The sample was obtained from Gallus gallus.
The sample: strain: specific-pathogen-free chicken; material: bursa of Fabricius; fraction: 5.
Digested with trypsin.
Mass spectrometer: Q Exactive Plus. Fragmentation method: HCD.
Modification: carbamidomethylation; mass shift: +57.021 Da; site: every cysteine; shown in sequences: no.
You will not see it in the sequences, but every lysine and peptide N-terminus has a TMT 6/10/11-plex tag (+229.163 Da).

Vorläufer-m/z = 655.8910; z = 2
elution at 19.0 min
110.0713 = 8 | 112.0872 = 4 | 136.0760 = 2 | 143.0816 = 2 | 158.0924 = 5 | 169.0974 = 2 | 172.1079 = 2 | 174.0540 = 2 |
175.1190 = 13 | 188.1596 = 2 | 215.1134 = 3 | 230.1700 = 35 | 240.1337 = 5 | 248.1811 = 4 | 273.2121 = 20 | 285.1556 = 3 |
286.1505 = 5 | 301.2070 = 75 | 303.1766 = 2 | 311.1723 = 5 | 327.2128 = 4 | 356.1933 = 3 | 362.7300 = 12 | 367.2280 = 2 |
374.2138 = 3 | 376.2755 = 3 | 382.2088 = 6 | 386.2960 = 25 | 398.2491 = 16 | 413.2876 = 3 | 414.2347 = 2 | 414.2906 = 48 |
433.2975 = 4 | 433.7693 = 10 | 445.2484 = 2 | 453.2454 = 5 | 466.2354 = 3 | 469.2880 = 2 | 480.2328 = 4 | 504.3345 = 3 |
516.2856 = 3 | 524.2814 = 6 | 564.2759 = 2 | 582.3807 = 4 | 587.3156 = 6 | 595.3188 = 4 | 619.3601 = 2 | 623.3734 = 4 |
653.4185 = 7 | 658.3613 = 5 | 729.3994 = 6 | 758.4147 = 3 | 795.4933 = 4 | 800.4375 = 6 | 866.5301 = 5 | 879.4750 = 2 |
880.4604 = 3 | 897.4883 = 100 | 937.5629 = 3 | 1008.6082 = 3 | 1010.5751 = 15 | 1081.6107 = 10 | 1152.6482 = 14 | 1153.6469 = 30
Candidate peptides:
  AIPAAAAAAAAGR | 99%
Calculated mass: 1309.7669 Da
Intensity explained: 71%
Bonds covered: 10 of 12
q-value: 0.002
Cleavage: one end was not made by the enzyme
Stretches of unproven order: A11-G12
Fragment annotation: 897.4883: y11; 301.2070: b1; 414.2906: b2; 230.1700: whole tag; 386.2960: a2; 273.2121: a1; 1010.5751: y12; 175.1190: y1; 653.4185: b5; 382.2088: int PAAAA; 800.4375: y10; 729.3994: y9; 658.3613: y8; 240.1337: int PAA; 286.1505: y3-NH3; 158.0924: y1-NH3; 866.5301: b8; 311.1723: int PAAA; 453.2454: int PAAAAA; 112.0872: imm R-NH3; 582.3807: b4; 795.4933: b7; 215.1134: y2-NH3; 880.4604: y11-NH3; 937.5629: b9; 374.2138: y4; 1008.6082: b10; 516.2856: y6; 285.1556: int AAAA; 169.0974: int PA; 445.2484: y5; 143.0816: int AA; 303.1766: y3